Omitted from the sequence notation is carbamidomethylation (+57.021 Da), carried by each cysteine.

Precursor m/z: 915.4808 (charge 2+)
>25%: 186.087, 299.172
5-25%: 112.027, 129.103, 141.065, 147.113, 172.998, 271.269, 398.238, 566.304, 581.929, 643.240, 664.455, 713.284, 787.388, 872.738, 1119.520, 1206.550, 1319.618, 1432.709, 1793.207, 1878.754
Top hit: ANLVLLSGANEGRCDLK
Estimated probability: 0.90
Formula: C76H132N24O26S; Calculated mass: 1828.9465 Da; Error: +0.3 ppm; Share of listed intensity explained: 67%; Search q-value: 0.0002; Protein match: Nardilysin (Nrdc, Q8BHG1); Protein positions: 618-634; Order not shown by the fragments: A1-N2, G8-L16
Fragment assignments: 129.103 [y1-H2O] | 147.113 [y1] | 186.087 [b2] | 299.172 [b3] | 398.238 [b4] | 1119.520 [y10] | 1206.550 [y11] | 1319.618 [y12] | 1432.709 [y13]

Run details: The specimen is from Mus musculus. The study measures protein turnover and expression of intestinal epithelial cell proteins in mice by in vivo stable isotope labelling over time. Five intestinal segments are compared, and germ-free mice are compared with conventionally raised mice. The sample: fraction: SAX fraction pH 11. The protease used was trypsin. Fragmented by HCD.